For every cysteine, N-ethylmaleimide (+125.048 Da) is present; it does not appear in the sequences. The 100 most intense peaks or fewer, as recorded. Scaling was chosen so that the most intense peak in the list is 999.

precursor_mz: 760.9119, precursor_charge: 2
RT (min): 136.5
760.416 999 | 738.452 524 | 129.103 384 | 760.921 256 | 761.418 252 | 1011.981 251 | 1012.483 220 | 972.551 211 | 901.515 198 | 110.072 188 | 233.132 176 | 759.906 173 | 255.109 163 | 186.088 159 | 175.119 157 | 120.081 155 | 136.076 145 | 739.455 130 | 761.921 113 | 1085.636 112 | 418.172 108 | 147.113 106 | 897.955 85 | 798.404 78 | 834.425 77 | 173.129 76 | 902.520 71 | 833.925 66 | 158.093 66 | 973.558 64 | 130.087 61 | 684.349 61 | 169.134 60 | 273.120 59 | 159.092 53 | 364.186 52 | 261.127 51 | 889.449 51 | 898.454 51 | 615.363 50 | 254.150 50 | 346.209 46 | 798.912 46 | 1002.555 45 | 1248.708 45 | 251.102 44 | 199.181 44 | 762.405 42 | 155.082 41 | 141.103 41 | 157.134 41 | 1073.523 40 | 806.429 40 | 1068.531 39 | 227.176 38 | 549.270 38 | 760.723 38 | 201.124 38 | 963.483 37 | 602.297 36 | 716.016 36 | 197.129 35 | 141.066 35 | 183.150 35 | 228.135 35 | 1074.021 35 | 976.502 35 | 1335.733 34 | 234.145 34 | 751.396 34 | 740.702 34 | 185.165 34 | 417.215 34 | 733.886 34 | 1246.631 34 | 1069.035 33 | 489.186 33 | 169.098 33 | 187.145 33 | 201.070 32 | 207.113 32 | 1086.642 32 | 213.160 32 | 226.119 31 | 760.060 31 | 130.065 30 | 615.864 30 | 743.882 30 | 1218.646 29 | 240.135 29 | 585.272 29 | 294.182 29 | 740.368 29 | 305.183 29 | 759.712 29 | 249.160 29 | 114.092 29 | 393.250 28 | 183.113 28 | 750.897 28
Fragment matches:
129.103  y(1)-H2O
130.087  y(1)-NH3
136.076  Imm-Y
147.113  y(1)
158.093  a(2)
186.088  b(2)
255.109  b(3)-H2O
273.120  b(3)
294.182  internal PPV
346.209  y(4)
364.186  internal SYL
393.250  internal PPVV
418.172  b(4)-H2O
549.270  b(5)
602.297  b(6)-H2O
738.452  y(8)
739.455  y(8) M+1
901.515  y(9)
902.520  y(9) M+1
972.551  y(10)
973.558  y(10) M+1
1085.636  y(11)
1086.642  y(11) M+1
1248.708  y(12)
1335.733  y(13)
Assignment: NASYLAYPPVVAAGK
Match probability: 0.99
Modified residues: none; Calculated monoisotopic mass: 1519.8035 Da; Mass error: +3.8 ppm; Matched intensity: 35%; Bonds covered: 8 of 14; Protein match: GH19483p (Dmel\CG9581, Q9W5W7); Species: Drosophila melanogaster; Neutral mass: 1519.809 Da

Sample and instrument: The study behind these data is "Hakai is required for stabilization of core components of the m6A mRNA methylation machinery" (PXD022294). In terms of species, the sample is from Drosophila melanogaster. Recorded for this sample: strain: S2R+; material: cells; genotype: control knockdown (lacZ dsRNA). The sample was digested using trypsin. How were the spectra acquired? On Q Exactive Plus, using HCD.